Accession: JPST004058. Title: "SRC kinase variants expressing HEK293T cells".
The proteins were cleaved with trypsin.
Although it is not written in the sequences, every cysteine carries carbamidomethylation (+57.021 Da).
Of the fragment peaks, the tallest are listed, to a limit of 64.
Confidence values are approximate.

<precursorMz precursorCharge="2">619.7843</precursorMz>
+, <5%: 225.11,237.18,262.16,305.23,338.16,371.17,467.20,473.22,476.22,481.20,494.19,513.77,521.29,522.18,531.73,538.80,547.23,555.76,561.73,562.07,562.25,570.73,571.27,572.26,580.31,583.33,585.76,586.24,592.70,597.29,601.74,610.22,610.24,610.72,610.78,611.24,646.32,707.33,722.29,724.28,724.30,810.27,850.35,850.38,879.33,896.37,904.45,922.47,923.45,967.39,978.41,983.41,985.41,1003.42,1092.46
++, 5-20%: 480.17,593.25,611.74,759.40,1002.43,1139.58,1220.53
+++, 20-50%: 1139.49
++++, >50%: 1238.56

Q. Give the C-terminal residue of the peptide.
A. Residue: lysine (K).

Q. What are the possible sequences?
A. VHY(+79.97)LEQQNK (confidence 99%)

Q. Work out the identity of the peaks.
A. b3 480.17, b7-NH3 2+ 481.20, y8-NH3 2+ 561.73, b4 593.25, precursor-H2O 2+ 610.78, y5 646.32, b5 722.29, y6 759.40, b6 850.35, b7 978.41, y7-NH3 985.41, y7 1002.43, b8 1092.46, y8 1139.49, precursor 1238.56

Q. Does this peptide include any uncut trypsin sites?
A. The peptide contains none.